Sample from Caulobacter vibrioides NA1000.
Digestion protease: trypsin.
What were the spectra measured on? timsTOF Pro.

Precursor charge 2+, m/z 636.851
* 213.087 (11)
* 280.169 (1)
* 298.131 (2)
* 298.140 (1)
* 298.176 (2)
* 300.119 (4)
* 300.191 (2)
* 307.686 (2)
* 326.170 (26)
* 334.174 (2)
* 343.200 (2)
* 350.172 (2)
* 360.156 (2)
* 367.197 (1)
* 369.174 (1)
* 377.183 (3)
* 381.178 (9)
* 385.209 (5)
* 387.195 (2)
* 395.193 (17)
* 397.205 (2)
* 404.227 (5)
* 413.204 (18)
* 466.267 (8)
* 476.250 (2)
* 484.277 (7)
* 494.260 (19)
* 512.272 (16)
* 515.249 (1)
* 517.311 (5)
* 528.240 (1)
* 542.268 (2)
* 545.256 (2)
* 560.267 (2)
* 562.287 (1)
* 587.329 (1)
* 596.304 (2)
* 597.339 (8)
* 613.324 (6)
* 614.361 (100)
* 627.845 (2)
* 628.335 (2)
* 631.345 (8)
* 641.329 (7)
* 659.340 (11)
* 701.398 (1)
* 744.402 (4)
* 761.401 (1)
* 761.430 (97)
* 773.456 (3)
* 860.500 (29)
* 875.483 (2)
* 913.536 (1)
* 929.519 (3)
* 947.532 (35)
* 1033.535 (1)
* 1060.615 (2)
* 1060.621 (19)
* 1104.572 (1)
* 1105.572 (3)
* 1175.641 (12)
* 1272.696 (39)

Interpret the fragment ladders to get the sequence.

The precursor appears at m/z 636.851 with charge 2+; its neutral mass is 1271.687 Da.

The y series is read from the C-terminus and starts from water plus a proton (19.018):
y 404.227: +385.209 = an unassigned stretch
y 517.311: +113.084 = L/I
y 614.361: +97.050 = P
y 761.430: +147.069 = F
y 860.500: +99.070 = V
y 947.532: +87.032 = S
y 1060.615: +113.083 = L/I
y 1175.641: +115.026 = D
From the final y ion to the full peptide (MH+): 97.05 = P

We read the b series from the N-terminus, starting from a proton (1.007):
b2 213.087: +212.080 = maybe D + P; order not shown
b3 326.170: +113.083 = L/I
b4 413.204: +87.034 = S
b5 512.272: +99.068 = V
b6 659.340: +147.068 = F

Together the steps give PDLSVFPL(385.209 Da), with each open stretch written as its mass. Mass does not tell L from I, so L stands for either.

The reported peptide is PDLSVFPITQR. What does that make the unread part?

- TQR: calculated 385.207, observed 385.209
Calculated mass 1271.687 Da; observed 1271.687 Da.

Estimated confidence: 99%
Labelled peaks:
y3 404.23
y4 517.31
y5 614.36
y5^2 307.69
y6 761.43
y7 860.50
y8 947.53
y9 1060.62
y10 1175.64
b2 213.09
b3 326.17
b4 413.20
b5 512.27
b6 659.34
y3-NH3 387.20
y5-NH3 597.34
y6-NH3 744.40
y8-H2O 929.52
b4-H2O 395.19
b5-H2O 494.26
b6-H2O 641.33
a3 298.18
a4 385.21
a5 484.28
a6 631.35
p-H2O^2 627.85
p-NH3^2 628.34
p 1272.70
int(LSV) 300.19
int(SVF) 334.17
int(ITQ) 343.20